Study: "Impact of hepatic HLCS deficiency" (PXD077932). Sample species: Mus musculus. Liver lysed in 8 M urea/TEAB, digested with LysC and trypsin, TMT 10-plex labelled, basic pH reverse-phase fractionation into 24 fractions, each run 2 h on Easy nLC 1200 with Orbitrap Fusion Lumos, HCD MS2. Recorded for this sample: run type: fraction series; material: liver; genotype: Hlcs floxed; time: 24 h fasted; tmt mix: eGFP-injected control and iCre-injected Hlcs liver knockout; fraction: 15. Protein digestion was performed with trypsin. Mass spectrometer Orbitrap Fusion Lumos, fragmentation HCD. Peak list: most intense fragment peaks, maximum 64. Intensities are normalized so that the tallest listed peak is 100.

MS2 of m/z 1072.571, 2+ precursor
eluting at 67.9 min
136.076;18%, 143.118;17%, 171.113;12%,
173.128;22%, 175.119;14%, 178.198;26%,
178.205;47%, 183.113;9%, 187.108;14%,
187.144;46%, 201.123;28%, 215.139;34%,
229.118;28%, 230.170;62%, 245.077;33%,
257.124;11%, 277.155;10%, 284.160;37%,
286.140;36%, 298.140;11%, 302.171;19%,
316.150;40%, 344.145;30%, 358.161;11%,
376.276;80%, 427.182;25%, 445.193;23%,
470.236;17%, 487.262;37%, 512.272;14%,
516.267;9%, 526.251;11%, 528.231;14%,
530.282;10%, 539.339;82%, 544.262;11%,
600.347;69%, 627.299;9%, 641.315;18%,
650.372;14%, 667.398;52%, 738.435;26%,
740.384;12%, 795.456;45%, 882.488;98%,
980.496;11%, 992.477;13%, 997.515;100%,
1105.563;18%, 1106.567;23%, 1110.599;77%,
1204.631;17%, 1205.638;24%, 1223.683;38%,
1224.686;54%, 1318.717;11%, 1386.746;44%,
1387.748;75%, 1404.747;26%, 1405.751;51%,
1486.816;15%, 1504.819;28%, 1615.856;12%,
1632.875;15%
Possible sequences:
1. TLSLDEVYLIDSGAQYK[TMT6plex], probability 99%
Molecular formula: C94[13C]4H155N20[15N]O32
Calculated monoisotopic mass: 2143.1252 Da
Share of listed intensity explained: 68%
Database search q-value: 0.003
Stretches of unproven order: T1-L2, L4-D5, E6-V7
Peak assignments:
376.276,y1
539.339,y2
667.398,y3
738.435,y4
795.456,y5
882.488,y6
997.515,y7
1110.599,y8
1223.683,y9
1386.746,y10
215.139,b2
302.171,b3
530.282,b5
650.372,y3-NH3
980.496,y7-NH3
284.160,b3-H2O
512.272,b5-H2O
641.315,b6-H2O
740.384,b7-H2O
187.144,a2
173.128,int. LS-CO
183.113,int. LS-H2O
201.123,int. LS
229.118,int. LD
245.077,int. DE
257.124,int. GAQ
277.155,int. YL
298.140,int. SLD-H2O
316.150,int. SLD
344.145,int. DEV
358.161,int. LDE
445.193,int. SLDE
136.076,immonium Y
230.170,cleaved tag
1224.686,y9+i
1387.748,y10+i